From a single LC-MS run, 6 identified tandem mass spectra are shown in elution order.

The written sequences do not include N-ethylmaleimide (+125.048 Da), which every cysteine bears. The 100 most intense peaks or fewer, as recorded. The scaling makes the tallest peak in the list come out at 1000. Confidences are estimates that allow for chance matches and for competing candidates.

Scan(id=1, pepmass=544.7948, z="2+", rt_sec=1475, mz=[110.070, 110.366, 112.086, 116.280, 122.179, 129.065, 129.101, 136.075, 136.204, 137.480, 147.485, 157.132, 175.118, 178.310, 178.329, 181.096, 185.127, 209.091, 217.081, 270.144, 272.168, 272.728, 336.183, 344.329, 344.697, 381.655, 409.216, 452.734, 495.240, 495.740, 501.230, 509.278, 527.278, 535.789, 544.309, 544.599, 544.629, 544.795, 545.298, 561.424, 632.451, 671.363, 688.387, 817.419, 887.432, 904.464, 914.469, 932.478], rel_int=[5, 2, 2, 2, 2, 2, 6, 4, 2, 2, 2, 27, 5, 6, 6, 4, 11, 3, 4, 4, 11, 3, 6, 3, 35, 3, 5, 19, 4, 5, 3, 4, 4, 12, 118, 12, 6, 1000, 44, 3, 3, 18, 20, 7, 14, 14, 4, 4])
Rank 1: AISEPYRPR - strong, 95%
Modifications: none; Observed mass: 1087.575 Da
Labelled peaks:
544.80: precursor 2+
545.30: precursor 2+ iso1
344.70: y5 2+
157.13: a2
688.39: y5
452.73: y7 2+
671.36: y5-NH3
887.43: y7-NH3
904.46: y7
535.79: precursor-H2O 2+
272.17: y2
185.13: b2
817.42: b7
336.18: y5-NH3 2+
175.12: y1
409.22: b7 2+
914.47: b8
217.08: int SE
136.08: Imm-Y
509.28: y8 2+
112.09: Imm-R-NH3

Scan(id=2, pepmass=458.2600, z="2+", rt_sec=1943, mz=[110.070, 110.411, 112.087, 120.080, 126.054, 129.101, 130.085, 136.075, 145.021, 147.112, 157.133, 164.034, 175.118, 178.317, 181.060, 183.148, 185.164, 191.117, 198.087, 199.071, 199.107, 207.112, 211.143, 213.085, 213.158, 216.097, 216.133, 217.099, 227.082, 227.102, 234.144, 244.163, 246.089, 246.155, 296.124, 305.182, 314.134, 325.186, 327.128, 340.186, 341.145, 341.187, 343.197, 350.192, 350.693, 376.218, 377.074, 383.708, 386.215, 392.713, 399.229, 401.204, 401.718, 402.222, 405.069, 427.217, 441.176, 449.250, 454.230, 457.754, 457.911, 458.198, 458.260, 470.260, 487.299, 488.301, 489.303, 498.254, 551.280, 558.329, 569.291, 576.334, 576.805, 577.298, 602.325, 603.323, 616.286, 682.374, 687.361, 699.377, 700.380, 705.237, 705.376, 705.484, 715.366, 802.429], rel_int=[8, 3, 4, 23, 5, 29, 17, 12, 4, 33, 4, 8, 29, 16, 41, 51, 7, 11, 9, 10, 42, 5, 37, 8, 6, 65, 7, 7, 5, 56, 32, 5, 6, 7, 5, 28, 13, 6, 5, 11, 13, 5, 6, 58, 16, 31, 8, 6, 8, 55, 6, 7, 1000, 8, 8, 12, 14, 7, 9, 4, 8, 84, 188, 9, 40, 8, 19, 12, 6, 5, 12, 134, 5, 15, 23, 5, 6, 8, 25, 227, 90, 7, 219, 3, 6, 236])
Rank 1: LPESLAASK - very strong, 99%
Modifications: none; Observed mass: 914.505 Da
Labelled peaks:
401.72: y8 2+
802.43: y8
705.38: y7
458.26: precursor 2+
576.33: y6
227.10: int PE
392.71: y8-H2O 2+
183.15: a2
199.11: int PE-CO
211.14: b2
147.11: y1
234.14: y2
376.22: y4
129.10: y1-H2O
305.18: y3
687.36: y7-H2O
489.30: y5
130.09: y1-NH3
314.13: int PES
498.25: int PESLA
427.22: b4
569.29: int PESLAA
340.19: b3
682.37: b7
402.22: y8 2+ iso1
401.20: int ESLA
449.25: precursor-H2O 2+
216.13: y2-H2O
343.20: int SLAA
341.19: b3 iso1
296.12: int PES-H2O

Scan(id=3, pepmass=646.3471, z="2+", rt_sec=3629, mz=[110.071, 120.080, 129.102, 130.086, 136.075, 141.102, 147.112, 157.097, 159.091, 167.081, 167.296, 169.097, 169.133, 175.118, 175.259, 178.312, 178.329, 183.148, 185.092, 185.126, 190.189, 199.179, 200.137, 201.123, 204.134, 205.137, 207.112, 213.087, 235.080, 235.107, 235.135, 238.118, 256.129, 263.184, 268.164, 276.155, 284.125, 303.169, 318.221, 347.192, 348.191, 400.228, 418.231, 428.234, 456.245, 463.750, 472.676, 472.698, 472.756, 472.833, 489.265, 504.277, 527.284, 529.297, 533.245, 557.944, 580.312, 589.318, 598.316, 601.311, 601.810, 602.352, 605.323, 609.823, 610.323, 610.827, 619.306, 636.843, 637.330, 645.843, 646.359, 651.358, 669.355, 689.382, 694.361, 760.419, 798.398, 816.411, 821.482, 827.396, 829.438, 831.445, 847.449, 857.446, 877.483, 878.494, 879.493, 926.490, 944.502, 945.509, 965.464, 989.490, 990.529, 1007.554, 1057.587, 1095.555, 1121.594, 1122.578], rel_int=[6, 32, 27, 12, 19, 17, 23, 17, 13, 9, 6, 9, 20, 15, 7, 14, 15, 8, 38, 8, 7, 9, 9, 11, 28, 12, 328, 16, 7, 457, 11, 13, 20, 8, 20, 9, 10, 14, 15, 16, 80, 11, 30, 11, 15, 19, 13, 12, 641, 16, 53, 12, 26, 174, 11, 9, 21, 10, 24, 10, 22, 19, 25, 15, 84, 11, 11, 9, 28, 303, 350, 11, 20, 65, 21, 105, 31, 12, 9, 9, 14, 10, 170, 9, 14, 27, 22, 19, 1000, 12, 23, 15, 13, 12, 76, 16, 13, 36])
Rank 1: SFLPSASLAAAEK - very strong, 99%
Modifications: none; Observed mass: 1290.680 Da
Labelled peaks:
944.50: y10
472.76: y10 2+
235.11: b2
207.11: a2
529.30: y11 2+
847.45: y9
760.42: y8
348.19: b3
1057.59: y11
689.38: y7
489.27: y5
185.09: int PS
120.08: Imm-F
418.23: y4
129.10: y1-H2O
527.28: int PSASLA
147.11: y1
256.13: int PSA
463.75: y10-H2O 2+
926.49: y10-H2O
602.35: y6
157.10: int PS-CO
347.19: y3
456.25: int PSASL
829.44: y9-H2O
238.12: int PSA-H2O
945.51: y10 iso1
130.09: y1-NH3
201.12: int SL
167.08: int PS-H2O
276.16: y2
185.13: int LA

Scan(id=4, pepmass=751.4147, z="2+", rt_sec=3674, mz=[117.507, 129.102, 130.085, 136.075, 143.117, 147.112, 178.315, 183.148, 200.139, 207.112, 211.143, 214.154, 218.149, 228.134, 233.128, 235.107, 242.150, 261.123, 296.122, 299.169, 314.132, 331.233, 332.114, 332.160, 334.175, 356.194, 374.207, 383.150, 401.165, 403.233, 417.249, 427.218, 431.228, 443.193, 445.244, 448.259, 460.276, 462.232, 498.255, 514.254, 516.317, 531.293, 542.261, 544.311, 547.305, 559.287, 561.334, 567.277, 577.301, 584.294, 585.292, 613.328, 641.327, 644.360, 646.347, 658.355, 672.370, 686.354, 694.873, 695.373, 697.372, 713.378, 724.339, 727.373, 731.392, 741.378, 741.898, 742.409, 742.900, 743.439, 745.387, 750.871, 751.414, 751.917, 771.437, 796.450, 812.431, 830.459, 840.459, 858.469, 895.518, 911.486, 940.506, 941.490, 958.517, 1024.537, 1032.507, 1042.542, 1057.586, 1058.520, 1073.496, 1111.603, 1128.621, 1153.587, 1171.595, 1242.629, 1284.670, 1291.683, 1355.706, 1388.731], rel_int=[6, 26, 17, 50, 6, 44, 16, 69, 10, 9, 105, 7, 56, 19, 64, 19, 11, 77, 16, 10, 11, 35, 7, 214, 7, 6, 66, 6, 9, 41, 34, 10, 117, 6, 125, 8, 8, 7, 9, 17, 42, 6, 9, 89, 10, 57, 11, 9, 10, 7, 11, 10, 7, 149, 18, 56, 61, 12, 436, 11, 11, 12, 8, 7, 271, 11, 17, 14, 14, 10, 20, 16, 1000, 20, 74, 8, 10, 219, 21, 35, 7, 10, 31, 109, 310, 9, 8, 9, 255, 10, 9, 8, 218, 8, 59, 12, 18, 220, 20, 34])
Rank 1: IPYAVQVSPSELAK - very strong, 99%
Modifications: none; Observed mass: 1500.815 Da
Labelled peaks:
751.41: precursor 2+
694.87: y13 2+
958.52: y9
731.39: y7
1057.59: y10
1291.68: y12
830.46: y8
1128.62: y11
332.16: int PYA
644.36: y6
445.24: b4
431.23: int PYAV
941.49: y9-NH3
211.14: b2
544.31: b5
261.12: int PY
771.44: b7
183.15: a2
374.21: b3
233.13: int PY-CO
672.37: b6
1171.60: b11
559.29: int PYAVQ
658.36: int PYAVQV
218.15: y2
136.08: Imm-Y
147.11: y1
516.32: a5
331.23: y3
858.47: b8
417.25: a4
1388.73: y13
940.51: y9-H2O
129.10: y1-H2O
840.46: b8-H2O
751.92: precursor 2+ iso1
1355.71: b13
235.11: int YA
228.13: int VQ
646.35: y12 2+
1284.67: b12
130.09: y1-NH3
296.12: int PSE-H2O
742.41: precursor-H2O 2+
686.35: y13-NH3 2+
713.38: y7-H2O
314.13: int PSE
695.37: y13 2+ iso1
427.22: int PSEL
547.31: y5
743.44: a7
299.17: int AVQ
200.14: y2-H2O
1024.54: b10-H2O
498.26: int PSELA
1042.54: b10
401.17: int SPSE
207.11: int YA-CO
460.28: y4
1111.60: y11-NH3
1153.59: b11-H2O
334.18: int YAV
462.23: int YAVQ
356.19: b3-H2O

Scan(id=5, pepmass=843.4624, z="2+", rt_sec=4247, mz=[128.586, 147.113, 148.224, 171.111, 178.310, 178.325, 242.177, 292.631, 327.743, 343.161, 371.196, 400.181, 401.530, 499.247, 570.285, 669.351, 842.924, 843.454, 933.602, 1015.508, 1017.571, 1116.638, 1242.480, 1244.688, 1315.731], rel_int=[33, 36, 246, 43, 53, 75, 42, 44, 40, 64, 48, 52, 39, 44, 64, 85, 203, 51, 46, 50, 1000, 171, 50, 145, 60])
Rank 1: VAAEAQVPLQEYLVR - strong, 90%
Modifications: none; Observed mass: 1684.910 Da
Labelled peaks:
1017.57: y8
1116.64: y9
1244.69: y10
669.35: b7
343.16: int AAEA
570.29: b6
1315.73: y11
400.18: int AEAQ
371.20: b4
171.11: b2

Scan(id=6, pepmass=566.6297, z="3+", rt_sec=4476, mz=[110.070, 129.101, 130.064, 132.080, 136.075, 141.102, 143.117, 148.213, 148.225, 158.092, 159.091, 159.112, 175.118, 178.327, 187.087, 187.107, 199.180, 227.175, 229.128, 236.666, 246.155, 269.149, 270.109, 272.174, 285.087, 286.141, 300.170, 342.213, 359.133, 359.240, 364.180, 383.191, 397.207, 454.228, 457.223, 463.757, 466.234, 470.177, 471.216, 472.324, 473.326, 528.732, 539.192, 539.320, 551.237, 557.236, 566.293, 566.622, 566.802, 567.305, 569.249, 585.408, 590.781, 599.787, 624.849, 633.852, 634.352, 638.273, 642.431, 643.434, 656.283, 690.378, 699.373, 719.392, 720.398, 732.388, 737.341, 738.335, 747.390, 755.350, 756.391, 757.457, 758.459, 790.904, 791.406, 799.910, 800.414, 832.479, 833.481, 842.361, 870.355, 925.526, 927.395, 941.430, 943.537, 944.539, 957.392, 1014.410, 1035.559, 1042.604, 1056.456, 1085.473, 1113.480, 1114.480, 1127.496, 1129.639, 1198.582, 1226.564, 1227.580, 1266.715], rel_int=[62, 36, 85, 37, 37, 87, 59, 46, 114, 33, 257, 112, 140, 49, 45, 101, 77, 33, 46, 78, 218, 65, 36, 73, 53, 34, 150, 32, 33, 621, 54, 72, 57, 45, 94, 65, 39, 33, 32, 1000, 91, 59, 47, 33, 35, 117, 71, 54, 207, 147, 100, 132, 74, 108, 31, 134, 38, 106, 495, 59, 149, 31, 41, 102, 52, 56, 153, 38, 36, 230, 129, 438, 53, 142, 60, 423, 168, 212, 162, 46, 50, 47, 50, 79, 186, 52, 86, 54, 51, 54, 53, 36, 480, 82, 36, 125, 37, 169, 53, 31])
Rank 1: VSNMHSVWDGLLIAR - very strong, 99%
Modifications: none; Observed mass: 1696.867 Da
Labelled peaks:
472.32: y4
359.24: y3
642.43: y6
1113.48: b10
757.46: y7
799.91: y14 2+
159.09: Imm-W
755.35: b7
246.16: y2
943.54: y8
1226.56: b11
800.41: y14 2+ iso1
737.34: b7-H2O
656.28: b6
790.90: y14-H2O 2+
175.12: y1
633.85: y11 2+
585.41: y5
756.39: y13 2+
1129.64: y10
557.24: b10 2+
159.11: a2
638.27: b6-H2O
187.11: b2
569.25: b5
473.33: y4 iso1
1114.48: b10 iso1
941.43: b8
236.67: y4 2+
199.18: int LL-CO
463.76: y8-NH3 2+
110.07: Imm-H
791.41: y14-H2O 2+ iso1
528.73: b9 2+
643.43: y6 iso1
1042.60: y9
758.46: y7 iso1
1056.46: b9
944.54: y8 iso1
925.53: y8-H2O
229.13: y2-NH3
699.37: y12 2+
634.35: y11 2+ iso1
747.39: y13-H2O 2+
551.24: b5-H2O
286.14: int DGL
359.13: int WDG
158.09: y1-NH3
227.18: int LL
342.21: y3-NH3
471.22: b8 2+
624.85: y11-H2O 2+

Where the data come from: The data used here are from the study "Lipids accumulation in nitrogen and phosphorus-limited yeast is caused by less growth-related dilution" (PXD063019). Species listed for the study: Yarrowia lipolytica and Rhodotorula toruloides. Conditions of this sample: strain: IFO0880; material: cells; method: label-free data-dependent acquisition, Orbitrap Fusion Lumos. Digestion was done with trypsin. Fragmentation type: HCD.